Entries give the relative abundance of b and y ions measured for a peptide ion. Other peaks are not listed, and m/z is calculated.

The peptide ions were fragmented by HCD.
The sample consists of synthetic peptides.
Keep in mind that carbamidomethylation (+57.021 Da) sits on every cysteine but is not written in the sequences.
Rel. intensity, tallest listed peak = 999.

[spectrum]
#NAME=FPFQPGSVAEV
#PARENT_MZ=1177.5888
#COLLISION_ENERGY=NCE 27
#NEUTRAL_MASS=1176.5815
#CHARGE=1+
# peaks
520.255 = 343 <b4>
658.341 = 999 <y7>
761.362 = 101 <b7>
860.430 = 240 <b8>
931.467 = 119 <b9>
1060.510 = 112 <b10>

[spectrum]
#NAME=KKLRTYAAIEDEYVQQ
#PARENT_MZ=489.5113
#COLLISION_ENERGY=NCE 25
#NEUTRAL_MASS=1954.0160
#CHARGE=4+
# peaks
129.102 = 149 <b2(2+)>
147.076 = 747 <y1>
275.135 = 184 <y2>
374.203 = 89 <y3>
392.236 = 29 <b10(3+)>
431.269 = 20 <b7(2+)>
466.787 = 889 <b8(2+)>
473.593 = 28 <b12(3+)>
523.329 = 999 <b9(2+)>
527.947 = 38 <b13(3+)>
537.267 = 123 <y4>
587.851 = 400 <b10(2+)>
603.656 = 639 <b15(3+)>
645.364 = 432 <b11(2+)>
709.886 = 495 <b12(2+)>
781.336 = 36 <y6>
791.417 = 320 <b13(2+)>
840.951 = 126 <b14(2+)>
932.568 = 40 <b8>

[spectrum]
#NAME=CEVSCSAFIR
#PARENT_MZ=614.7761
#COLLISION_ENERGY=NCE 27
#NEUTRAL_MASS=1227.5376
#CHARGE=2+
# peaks
175.119 = 68 <y1>
288.203 = 39 <y2>
290.081 = 713 <b2>
377.189 = 9 <y6(2+)>
389.149 = 292 <b3>
420.705 = 21 <y7(2+)>
435.271 = 76 <y3>
470.239 = 8 <y8(2+)>
476.181 = 48 <b4>
506.309 = 61 <y4>
593.341 = 170 <y5>
753.371 = 264 <y6>
794.281 = 6 <b7>
840.403 = 999 <y7>
939.472 = 771 <y8>
1054.433 = 6 <b9>
1068.514 = 62 <y9>

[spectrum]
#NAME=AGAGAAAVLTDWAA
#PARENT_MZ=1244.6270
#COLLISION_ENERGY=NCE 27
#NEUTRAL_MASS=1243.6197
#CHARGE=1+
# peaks
399.199 = 289 <b6>
470.236 = 688 <b7>
569.304 = 999 <b8>
682.388 = 516 <b9>
783.436 = 165 <b10>
898.463 = 541 <b11>
1084.542 = 435 <b12>